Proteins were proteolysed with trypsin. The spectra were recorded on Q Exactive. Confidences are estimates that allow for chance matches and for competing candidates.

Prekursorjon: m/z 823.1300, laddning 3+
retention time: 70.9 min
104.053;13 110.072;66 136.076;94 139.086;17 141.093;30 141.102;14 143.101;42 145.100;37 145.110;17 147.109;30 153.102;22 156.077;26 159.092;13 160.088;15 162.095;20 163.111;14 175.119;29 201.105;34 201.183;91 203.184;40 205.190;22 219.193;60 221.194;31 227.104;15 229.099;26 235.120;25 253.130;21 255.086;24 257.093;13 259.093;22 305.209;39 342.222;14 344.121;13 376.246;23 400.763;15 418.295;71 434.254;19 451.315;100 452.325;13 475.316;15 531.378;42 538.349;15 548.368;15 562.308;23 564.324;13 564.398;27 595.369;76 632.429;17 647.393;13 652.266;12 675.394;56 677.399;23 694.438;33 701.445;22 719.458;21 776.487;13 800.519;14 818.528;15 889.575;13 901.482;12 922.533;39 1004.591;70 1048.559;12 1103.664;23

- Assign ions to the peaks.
  451.315 = y1 +K[iTRAQ8plex], 538.349 = y2 +S, 595.369 = y3 +G, 694.438 = y4 +V, 922.533 = y6 +PM, 418.295 = b1 +[iTRAQ8plex]-L, 531.378 = b2 +I, 632.429 = b3 +T, 719.458 = b4 +S, 818.528 = b5 +V, 1004.591 = b7 +AD, 1103.664 = b8 +V, 701.445 = b4-H2O, 800.519 = b5-H2O, 344.121 = int. NND, 104.053 = M immonium, 305.209 = intact tag

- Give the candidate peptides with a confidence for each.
  [iTRAQ8plex]-LITSVADVVNNDPMVGSK[iTRAQ8plex]
Probability correct: 0.99
Other possibilities: nothing close

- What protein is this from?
  Glycogen phosphorylase, liver form (PYGL, P06737), residues 623 to 640.

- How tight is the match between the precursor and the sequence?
  The calculated m/z is 823.1277, so the error is +2.8 ppm.

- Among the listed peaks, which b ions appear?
  b1, b2, b3, b4, b5, b7 and b8.